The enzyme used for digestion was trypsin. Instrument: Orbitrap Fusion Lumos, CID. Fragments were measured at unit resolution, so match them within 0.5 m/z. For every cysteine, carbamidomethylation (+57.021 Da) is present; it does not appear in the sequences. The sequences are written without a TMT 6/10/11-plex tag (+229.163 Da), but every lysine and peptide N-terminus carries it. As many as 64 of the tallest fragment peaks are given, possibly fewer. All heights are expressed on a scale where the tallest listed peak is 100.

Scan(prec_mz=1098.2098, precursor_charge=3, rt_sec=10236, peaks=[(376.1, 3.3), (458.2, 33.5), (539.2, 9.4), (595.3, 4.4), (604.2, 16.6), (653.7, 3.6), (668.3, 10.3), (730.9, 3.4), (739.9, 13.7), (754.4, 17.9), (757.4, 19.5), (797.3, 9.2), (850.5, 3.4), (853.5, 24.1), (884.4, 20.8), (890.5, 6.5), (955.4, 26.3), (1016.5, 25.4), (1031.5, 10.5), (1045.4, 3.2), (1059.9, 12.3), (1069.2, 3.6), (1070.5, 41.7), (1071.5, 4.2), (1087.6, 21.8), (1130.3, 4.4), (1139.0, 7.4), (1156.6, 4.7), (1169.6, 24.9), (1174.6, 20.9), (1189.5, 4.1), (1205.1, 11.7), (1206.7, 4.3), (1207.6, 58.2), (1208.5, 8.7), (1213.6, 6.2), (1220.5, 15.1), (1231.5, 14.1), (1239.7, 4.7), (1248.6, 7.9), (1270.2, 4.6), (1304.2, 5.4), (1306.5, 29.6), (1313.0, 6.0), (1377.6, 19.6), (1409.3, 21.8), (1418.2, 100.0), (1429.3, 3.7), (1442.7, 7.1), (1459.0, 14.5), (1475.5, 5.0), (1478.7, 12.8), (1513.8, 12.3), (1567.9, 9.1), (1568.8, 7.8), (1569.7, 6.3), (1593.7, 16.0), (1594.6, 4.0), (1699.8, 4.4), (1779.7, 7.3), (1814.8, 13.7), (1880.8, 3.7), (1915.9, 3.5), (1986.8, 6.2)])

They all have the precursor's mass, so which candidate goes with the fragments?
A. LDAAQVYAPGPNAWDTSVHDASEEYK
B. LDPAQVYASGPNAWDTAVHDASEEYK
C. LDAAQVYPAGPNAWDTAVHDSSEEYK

B fits best.

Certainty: 0.99
Fragment assignments:
y24^2+	1418.2
y8	1207.6
y7	1070.5
b2	458.2
y9	1306.5
y6	955.4
b7	1016.5
b20^2+	1169.6
b6	853.5
y24-18^2+	1409.3
b8	1087.6
b9	1174.6
y5	884.4
y10	1377.6
b13^2+	757.4
b5	754.4
y8^2+	604.2
y12	1593.7
y20^2+	1220.5
b25^2+	1459.0
b10	1231.5
b15	1814.8
y11^2+	739.9
y11	1478.7
b13	1513.8
y17^2+	1059.9
b21^2+	1205.1
y16^2+	1031.5
y3	668.3
y2	539.2
y4	797.3
y8 isotope	1208.5
b22^2+	1248.6
y19^2+	1139.0
y13	1779.7
b12	1442.7
y13^2+	890.5
b10-18	1213.6
b17	1986.8
b23^2+	1313.0
b23-18^2+	1304.2
y25^2+	1475.5
b9-18	1156.6
b22-18^2+	1239.7
y21^2+	1270.2
b14	1699.8
y7 isotope	1071.5
y8-18	1189.5
y12 isotope	1594.6
b16	1915.9
b14^2+	850.5
y1	376.1